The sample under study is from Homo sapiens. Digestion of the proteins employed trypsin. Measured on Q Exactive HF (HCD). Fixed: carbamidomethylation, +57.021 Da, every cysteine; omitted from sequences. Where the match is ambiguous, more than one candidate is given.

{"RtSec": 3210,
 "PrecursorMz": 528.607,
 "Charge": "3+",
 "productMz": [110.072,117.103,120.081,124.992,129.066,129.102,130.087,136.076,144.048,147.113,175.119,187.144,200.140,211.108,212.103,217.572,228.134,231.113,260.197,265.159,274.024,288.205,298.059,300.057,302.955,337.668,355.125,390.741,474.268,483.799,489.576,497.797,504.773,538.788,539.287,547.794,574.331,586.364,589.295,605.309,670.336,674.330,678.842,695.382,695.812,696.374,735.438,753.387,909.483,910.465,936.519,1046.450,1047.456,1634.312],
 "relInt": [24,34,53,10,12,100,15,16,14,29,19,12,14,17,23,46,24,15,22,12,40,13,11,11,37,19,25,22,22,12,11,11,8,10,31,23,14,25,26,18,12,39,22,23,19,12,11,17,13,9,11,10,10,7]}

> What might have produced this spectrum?
VQFDGTNSAFKELK
Posterior probability: 0.99
Other possibilities: none close

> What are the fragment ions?
147.113 [y1]; 260.197 [y2]; 735.438 [y6]; 936.519 [y8]; 547.794 [y10++]; 605.309 [y11++]; 678.842 [y12++]; 228.134 [b2]; 129.102 [y1-H2O]; 130.087 [y1-NH3]; 538.788 [y10-H2O++]; 539.287 [y10-NH3++]; 670.336 [y12-NH3++]; 211.108 [b2-NH3]; 589.295 [b11-H2O++]; 200.140 [a2]; 120.081 [F immonium]

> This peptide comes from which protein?
Cytoskeleton-associated protein 2 (CKAP2, Q8WWK9), residues 607 to 620.

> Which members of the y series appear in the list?
y1, y2, y6, y8, y10, y11 and y12.